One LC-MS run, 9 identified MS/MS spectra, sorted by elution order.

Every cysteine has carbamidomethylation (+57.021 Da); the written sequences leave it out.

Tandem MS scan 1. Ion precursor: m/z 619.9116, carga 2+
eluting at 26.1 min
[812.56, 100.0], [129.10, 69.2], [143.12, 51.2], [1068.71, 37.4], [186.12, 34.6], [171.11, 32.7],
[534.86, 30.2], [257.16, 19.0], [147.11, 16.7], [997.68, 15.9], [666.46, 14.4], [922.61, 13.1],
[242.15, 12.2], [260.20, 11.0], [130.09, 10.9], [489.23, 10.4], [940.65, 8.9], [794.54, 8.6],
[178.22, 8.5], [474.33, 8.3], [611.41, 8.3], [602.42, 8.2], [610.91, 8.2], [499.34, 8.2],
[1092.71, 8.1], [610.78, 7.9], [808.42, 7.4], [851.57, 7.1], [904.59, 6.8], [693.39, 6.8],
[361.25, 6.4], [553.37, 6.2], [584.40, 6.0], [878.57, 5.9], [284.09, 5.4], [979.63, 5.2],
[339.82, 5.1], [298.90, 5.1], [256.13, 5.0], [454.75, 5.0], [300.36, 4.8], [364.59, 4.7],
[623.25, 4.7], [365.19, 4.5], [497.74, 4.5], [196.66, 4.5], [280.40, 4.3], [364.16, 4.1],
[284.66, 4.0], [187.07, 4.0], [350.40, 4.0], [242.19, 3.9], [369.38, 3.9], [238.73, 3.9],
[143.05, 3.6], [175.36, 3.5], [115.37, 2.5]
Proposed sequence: AVAGKPIKLTLK (prob. 99%)
Precursor mass error: -2.9 ppm
Peak annotations:
y1-H2O	129.10
y1-NH3	130.09
a2	143.12
y1	147.11
b2	171.11
GK internal	186.12
b3	242.15
y2-H2O	242.19
AGK internal	257.16
y2	260.20
y3	361.25
y4	474.33
y9(2+)	499.34
y10(2+)	534.86
PIKLT internal	553.37
y11(2+)	584.40
y5	602.42
precursor-H2O(2+)	610.91
precursor-H2O(2+) isotope	611.41
PIKLTL internal	666.46
y7-H2O	794.54
y7	812.56
b9	878.57
y8	940.65
b10	979.63
y9	997.68
y10	1068.71
b11	1092.71

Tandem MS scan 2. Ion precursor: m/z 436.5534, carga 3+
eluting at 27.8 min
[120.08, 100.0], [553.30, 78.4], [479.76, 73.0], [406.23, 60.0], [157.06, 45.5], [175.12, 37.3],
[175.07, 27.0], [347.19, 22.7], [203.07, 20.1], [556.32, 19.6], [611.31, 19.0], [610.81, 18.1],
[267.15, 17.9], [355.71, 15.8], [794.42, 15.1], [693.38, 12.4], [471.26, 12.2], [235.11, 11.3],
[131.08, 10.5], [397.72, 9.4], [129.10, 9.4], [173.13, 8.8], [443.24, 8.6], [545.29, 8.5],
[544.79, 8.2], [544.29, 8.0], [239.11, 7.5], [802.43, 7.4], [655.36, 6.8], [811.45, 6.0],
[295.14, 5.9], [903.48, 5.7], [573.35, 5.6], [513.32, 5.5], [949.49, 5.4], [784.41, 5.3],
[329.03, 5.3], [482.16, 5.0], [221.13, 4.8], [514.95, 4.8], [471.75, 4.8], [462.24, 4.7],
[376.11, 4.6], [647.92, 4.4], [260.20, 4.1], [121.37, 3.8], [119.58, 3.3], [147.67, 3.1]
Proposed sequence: SDFFTHIRER (prob. 99%)
Precursor mass error: -2.6 ppm
Peak annotations:
F immonium	120.08
a2	175.07
y1	175.12
b2	203.07
TH internal	239.11
FF-CO internal	267.15
FF internal	295.14
y5-NH3(2+)	347.19
y5(2+)	355.71
y6-NH3(2+)	397.72
y6(2+)	406.23
y3-NH3	443.24
y7(2+)	479.76
y8-H2O(2+)	544.29
y8-NH3(2+)	544.79
y8-NH3(2+) isotope	545.29
y8(2+)	553.30
y4-NH3	556.32
y4	573.35
y9(2+)	610.81
y9(2+) isotope	611.31
y5-NH3	693.38
y6-NH3	794.42
y6	811.45

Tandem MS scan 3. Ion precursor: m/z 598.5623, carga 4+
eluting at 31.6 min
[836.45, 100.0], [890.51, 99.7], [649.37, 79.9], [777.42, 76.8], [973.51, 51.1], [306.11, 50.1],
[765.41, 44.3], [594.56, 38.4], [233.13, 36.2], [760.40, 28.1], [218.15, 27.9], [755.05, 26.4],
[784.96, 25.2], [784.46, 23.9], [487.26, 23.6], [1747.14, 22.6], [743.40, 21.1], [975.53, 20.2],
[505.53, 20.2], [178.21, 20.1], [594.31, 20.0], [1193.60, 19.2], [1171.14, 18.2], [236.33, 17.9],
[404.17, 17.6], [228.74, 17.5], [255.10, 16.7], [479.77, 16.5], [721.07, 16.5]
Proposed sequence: KTTNKM(ox)GELTANLHAYIDQVK (prob. 90%)
Precursor mass error: -2.6 ppm
Peak annotations:
y8(2+)	487.26
precursor-NH3(4+)	594.31
precursor-NH3(4+) isotope	594.56
y13(2+)	743.40
y20(3+)	755.05
y6	765.41
y7	836.45
y8	973.51
Another precursor seems to contribute: SAM(ox)IQGNFLAK, charge 2, m/z 598.31; its peaks: y2 218.15, b3 306.11, y6 649.37, y7 777.42, y8 890.51

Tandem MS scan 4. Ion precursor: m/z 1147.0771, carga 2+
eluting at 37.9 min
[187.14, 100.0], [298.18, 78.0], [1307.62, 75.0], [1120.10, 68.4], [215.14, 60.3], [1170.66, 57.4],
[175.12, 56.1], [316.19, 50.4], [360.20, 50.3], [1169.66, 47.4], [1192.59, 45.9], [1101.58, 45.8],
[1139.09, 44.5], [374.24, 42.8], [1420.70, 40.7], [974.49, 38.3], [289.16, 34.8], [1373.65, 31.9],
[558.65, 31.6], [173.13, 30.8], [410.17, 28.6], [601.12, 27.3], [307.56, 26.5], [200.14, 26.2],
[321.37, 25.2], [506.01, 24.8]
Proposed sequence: TLTVDTNKIDFANTGNDVNIK (prob. 90%)
Precursor mass error: -8.8 ppm
Peak annotations:
a2	187.14
b2	215.14
b3-H2O	298.18
b3	316.19
y3	374.24
y9	974.49
b10	1101.58
y11	1192.59
y12	1307.62
y13	1420.70

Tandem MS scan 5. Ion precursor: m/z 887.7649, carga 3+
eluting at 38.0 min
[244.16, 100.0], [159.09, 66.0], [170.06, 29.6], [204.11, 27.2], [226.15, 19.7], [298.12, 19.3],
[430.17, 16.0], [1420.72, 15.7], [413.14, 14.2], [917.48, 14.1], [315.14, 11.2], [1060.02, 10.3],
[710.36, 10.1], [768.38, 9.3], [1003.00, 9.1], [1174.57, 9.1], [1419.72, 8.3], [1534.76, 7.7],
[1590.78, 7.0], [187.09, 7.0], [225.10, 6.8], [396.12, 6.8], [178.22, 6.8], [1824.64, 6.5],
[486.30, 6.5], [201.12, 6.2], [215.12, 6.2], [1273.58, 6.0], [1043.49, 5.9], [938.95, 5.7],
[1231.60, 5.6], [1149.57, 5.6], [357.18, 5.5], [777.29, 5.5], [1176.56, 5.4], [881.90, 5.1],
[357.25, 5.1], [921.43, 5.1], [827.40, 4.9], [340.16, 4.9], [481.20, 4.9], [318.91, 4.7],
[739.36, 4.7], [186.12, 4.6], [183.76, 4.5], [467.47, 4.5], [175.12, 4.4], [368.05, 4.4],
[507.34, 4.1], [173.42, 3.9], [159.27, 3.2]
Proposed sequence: WQDLNGDGKIDGNDRDFLGTSLPK (prob. 90%)
Precursor mass error: -3.8 ppm
Peak annotations:
W immonium	159.09
GK internal	186.12
SL internal	201.12
y2-H2O	226.15
y2	244.16
b2-NH3	298.12
b2	315.14
QDL internal	357.18
y3	357.25
b3-NH3	413.14
b3	430.17
y13(2+)	710.36
y19(2+)	1003.00
y20(2+)	1060.02
y13	1419.72
y14	1534.76

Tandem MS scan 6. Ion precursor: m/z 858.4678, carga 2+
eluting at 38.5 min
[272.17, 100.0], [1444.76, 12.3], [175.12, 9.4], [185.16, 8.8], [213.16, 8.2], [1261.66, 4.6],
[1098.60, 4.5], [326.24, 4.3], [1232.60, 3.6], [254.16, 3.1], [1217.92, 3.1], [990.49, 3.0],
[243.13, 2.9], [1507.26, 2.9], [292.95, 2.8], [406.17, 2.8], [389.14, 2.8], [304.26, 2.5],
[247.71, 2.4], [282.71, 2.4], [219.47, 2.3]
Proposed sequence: VLLEYNQLLKDDPR (prob. 90%)
Precursor mass error: -2.5 ppm
Peak annotations:
y1	175.12
a2	185.16
b2	213.16
LE internal	243.13
y2-H2O	254.16
y2	272.17
b3	326.24
YNQ internal	406.17
y9	1098.60
y10	1261.66
b12	1444.76

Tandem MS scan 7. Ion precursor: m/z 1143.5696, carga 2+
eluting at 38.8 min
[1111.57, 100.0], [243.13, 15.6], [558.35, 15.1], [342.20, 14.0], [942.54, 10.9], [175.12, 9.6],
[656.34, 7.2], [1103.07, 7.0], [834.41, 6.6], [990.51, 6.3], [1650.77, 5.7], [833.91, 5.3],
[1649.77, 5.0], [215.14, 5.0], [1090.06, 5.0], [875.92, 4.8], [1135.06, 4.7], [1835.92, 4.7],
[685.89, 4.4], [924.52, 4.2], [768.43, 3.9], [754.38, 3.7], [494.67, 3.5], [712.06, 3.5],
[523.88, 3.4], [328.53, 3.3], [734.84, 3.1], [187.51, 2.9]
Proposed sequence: IEVITPEENM(ox)GDIVGDLNRR (prob. 90%)
Precursor mass error: -3.3 ppm
Peak annotations:
y1	175.12
a2	215.14
b2	243.13
b3	342.20
y4	558.35
y5-NH3	656.34
y8	942.54
precursor-CH4SO(2+)	1111.57
precursor-NH3(2+)	1135.06

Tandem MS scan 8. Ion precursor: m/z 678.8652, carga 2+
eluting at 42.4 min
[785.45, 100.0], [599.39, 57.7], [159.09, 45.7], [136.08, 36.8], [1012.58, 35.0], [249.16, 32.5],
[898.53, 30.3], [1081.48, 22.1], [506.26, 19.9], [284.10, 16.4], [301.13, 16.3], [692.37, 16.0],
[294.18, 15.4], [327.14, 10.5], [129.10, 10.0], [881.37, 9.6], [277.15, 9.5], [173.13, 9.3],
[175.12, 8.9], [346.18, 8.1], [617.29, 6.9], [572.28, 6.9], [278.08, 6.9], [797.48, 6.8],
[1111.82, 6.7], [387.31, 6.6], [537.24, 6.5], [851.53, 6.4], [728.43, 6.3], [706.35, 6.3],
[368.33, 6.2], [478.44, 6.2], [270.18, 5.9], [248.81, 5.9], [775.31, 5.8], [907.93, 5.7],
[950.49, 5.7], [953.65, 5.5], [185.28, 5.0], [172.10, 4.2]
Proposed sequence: GTWNLGEPILTR (prob. 99%)
Precursor mass error: -2.9 ppm
Peak annotations:
W immonium	159.09
y1	175.12
WN internal	301.13
b3-H2O	327.14
b5	572.28
y5	599.39
y6	728.43
y7	785.45
y8	898.53
y9	1012.58

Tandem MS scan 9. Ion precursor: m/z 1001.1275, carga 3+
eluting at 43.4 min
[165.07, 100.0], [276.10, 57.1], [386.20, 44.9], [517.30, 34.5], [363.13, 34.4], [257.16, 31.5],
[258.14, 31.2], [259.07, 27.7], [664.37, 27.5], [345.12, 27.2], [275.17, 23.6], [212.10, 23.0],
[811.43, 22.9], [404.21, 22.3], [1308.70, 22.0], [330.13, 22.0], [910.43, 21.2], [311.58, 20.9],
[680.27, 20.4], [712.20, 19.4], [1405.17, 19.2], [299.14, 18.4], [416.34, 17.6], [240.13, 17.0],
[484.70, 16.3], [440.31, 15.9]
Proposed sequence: M(ox)QSYAEEAVSAHMQNLQQQFFIEQK (prob. 90%)
Precursor mass error: -4.6 ppm
Peak annotations:
b2-CH4SO	212.10
y2-H2O	257.16
y2-NH3	258.14
b2-NH3	259.07
y2	275.17
b2	276.10
b3-CH4SO	299.14
AEE internal	330.13
b3-H2O	345.12
b3	363.13
y3-H2O	386.20
y3	404.21
y4	517.30
y5	664.37
y6	811.43
y10	1308.70

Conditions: Sample source (organism): Flavobacterium johnsoniae UW101. Cells fractionated into membrane, soluble and culture fluid; SDS-PAGE, 12 gel bands excised, in-gel trypsin digestion; label-free LC-MS/MS on Orbitrap Fusion Lumos. Sample conditions: strain: UW101; extract: SDS-PAGE gel bands, trypsin digest. The enzyme used for digestion was trypsin. Data acquired on Orbitrap Fusion Lumos.